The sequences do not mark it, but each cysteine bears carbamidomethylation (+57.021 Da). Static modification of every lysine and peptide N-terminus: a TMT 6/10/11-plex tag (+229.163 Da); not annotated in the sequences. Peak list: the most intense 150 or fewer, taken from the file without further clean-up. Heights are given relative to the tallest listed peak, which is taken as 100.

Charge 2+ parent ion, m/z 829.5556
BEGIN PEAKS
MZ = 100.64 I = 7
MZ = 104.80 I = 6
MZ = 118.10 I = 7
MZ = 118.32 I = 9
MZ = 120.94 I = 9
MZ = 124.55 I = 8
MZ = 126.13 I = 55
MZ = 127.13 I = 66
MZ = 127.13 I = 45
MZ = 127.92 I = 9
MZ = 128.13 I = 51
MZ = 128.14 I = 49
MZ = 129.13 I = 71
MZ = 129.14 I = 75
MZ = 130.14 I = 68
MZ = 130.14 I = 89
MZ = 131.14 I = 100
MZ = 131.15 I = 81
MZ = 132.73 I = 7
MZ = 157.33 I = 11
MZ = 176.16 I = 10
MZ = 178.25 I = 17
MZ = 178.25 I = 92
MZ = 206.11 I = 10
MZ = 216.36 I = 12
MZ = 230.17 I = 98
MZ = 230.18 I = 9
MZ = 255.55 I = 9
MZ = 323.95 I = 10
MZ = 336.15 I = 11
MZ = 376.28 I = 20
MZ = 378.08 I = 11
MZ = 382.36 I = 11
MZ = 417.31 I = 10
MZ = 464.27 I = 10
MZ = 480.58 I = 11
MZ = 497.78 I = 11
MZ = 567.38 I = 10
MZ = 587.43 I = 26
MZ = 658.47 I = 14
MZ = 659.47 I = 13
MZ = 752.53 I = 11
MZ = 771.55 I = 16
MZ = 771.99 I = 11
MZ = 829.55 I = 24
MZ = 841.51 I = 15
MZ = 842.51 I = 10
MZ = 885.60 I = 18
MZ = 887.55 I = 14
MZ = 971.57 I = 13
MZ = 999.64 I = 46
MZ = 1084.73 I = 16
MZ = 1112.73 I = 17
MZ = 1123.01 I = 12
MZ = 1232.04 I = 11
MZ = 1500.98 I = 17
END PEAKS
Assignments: 126.13 tag reporter, 127.13 tag reporter, 127.13 tag reporter, 128.13 tag reporter, 128.14 tag reporter, 129.13 tag reporter, 129.14 tag reporter, 130.14 tag reporter, 130.14 tag reporter, 131.14 tag reporter, 131.15 tag reporter, 230.17 cleaved tag, 376.28 y1, 587.43 b1, 658.47 b2, 771.55 b3, 829.55 prec++, 885.60 b4, 887.55 y6, 999.64 b5, 1084.73 a6, 1112.73 b6
Candidates, best first: {"KALNNIVAK": "near certain, 99%"}
Formula: C67[13C]12H139N16[15N]3O18
Monoisotopic mass: 1657.0859 Da
Precursor mass error: +6.5 ppm
Intensity explained: 71%
Species: Desulfitobacterium hafniense

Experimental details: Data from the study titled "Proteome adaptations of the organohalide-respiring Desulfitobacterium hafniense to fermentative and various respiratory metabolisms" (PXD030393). Material from Desulfitobacterium hafniense DCB-2 was analysed. Experimental condition: strain: DCB-2; material: cells; extract: OFF-Gel peptide fraction; fraction: 12. The digest was prepared with trypsin. The peptide ions were fragmented by HCD; the mass spectrometer was Orbitrap Fusion Lumos.